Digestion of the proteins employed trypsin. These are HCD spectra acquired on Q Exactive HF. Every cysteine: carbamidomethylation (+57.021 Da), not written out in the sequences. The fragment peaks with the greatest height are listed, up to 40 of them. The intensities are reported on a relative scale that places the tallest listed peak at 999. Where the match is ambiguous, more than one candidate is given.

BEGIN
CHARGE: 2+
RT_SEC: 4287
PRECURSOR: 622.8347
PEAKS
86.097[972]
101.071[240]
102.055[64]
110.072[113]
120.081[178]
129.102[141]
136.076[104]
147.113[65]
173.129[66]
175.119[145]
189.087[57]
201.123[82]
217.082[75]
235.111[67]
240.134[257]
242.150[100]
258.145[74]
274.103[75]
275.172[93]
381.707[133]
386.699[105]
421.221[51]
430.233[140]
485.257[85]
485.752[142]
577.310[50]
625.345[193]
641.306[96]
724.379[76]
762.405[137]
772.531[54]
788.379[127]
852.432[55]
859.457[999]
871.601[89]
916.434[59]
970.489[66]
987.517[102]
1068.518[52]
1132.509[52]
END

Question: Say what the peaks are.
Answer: y1 +R (175.119) | y5 (625.345) | y6 +H (762.405) | y6^2 (381.707) | y7 +P (859.457) | y7^2 (430.233) | y8 +Q (987.517) | b3 +GSI (258.145) | y8-17 (970.489) | y8-17^2 (485.752) | b3-18 (240.134) | internal-SI-28 (173.129) | internal-SI (201.123) | internal-IQ (242.150) | imm(L/I) (86.097) | imm(Q) (101.071) | imm(H) (110.072) | imm(F) (120.081)

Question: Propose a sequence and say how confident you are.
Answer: GSIQPHGVFFR [99%]